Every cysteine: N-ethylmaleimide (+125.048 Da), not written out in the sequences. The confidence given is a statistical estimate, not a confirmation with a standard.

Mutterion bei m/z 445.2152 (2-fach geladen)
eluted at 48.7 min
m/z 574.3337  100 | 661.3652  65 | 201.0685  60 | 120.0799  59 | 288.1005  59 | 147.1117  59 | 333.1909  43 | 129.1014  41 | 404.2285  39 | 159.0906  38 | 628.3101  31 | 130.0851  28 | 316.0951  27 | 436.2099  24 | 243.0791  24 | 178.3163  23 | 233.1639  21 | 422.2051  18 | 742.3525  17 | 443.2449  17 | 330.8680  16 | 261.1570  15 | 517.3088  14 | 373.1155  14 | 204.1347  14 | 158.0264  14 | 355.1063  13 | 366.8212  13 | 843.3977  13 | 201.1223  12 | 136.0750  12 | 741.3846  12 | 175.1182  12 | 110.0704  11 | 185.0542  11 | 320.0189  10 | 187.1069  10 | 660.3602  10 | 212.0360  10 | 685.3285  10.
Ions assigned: y5 (574.3337) | y6 (661.3652) | a1 (201.0685) | a2 (288.1005) | y1 (147.1117) | y2 (333.1909) | y1-H2O (129.1014) | y3 (404.2285) | Imm-W (159.0906) | y1-NH3 (130.0851) | b2 (316.0951) | prec-H2O(2+) (436.2099) | y4 (517.3088) | b3 (373.1155) | b3-H2O (355.1063)
Likeliest peptide: CSGIAWK
Estimated probability: 99%
Modified residues: only the fixed ones | Calculated monoisotopic mass: 888.4164 Da | Error: -0.6 ppm | Bonds covered: 6 of 6 | Order not shown by the fragments: none

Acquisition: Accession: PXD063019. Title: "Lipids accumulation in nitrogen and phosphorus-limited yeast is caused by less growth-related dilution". Organisms in this study: Yarrowia lipolytica and Rhodotorula toruloides. The digestion used trypsin. The method of fragmentation was HCD.